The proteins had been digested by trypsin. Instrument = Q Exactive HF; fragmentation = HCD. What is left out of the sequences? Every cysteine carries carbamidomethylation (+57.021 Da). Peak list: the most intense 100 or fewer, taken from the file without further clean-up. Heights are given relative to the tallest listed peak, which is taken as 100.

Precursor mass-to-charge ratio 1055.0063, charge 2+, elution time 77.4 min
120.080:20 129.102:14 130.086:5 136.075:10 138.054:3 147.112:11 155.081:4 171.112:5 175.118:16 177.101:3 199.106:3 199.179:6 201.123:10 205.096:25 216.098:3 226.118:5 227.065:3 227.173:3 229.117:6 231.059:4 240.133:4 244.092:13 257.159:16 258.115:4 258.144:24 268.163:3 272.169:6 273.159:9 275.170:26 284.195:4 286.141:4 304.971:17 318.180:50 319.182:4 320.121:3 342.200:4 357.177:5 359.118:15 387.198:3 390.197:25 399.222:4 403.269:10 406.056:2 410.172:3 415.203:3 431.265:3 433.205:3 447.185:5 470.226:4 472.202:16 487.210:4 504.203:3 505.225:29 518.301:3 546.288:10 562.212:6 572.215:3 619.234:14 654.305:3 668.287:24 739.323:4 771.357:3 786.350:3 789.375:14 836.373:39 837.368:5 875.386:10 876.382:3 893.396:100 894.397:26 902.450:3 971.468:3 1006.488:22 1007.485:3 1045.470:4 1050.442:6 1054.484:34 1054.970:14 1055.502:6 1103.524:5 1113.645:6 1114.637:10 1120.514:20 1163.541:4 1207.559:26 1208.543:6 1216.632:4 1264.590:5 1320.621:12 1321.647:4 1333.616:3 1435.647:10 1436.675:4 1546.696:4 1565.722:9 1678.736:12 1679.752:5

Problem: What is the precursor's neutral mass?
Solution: The neutral mass is 2107.998 Da, from (m/z − 1.00728) × 2.

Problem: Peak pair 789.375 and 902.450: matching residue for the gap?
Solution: The step is 113.075; leucine or isoleucine (L/I) has residue mass 113.084 and matches it.

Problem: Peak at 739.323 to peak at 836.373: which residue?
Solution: Between the peaks lies a gap of 97.050, matching proline (P), for which the residue mass is 97.053.

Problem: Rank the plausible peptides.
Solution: FGLLDQDLSNIGPAYDN[Deamidated]QK [firm]

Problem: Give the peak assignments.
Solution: immonium F (120.080) | y(1)-H2O (129.102) | y(1)-NH3 (130.086) | immonium Y (136.075) | y(1) (147.112) | internal GP (155.081) | internal GL (171.112) | a(2) (177.101) | internal LL-CO (199.179) | internal LS (201.123) | b(2) (205.096) | internal DQ-CO (216.098) | internal GPA (226.118) | internal LL (227.173) | internal LD (229.117) | internal DN[Deamidated] (231.059) | internal DQ (244.092) | y(2)-H2O (257.159) | y(2)-NH3 (258.144) | internal IGP (268.163) | y(2) (275.170) | internal GLL (284.195) | b(3) (318.180) | b(3) 13C (319.182) | internal LLD (342.200) | internal LDQ (357.177) | internal DQD (359.118) | y(3) (390.197) | internal GLLD (399.222) | a(4) (403.269) | b(4) (431.265) | internal PAYD (447.185) | internal LDQD (472.202) | y(4)-H2O (487.210) | y(4) (505.225) | b(5) (546.288) | internal PAYDN[Deamidated] (562.212) | y(5) (668.287) | y(6) (739.323) | b(7)-H2O (771.357) | b(7) (789.375) | y(7) (836.373) | y(8)-H2O (875.386) | y(8)-H2O 13C (876.382) | y(8) (893.396) | y(8) 13C (894.397) | b(8) (902.450) | b(9)-H2O (971.468) | y(9) (1006.488) | y(9) 13C (1007.485) | b(10) (1103.524) | y(10) (1120.514) | y(11) (1207.559) | b(11) (1216.632) | y(12) (1320.621) | y(13) (1435.647) | y(14)-NH3 (1546.696) | y(15) (1678.736) | y(15) 13C (1679.752)

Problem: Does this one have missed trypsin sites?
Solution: Count: 0.

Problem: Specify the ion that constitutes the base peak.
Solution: m/z 893.396 is labelled y(8), which refers to the last 8 residues (GPAYDNQK), charge 1+.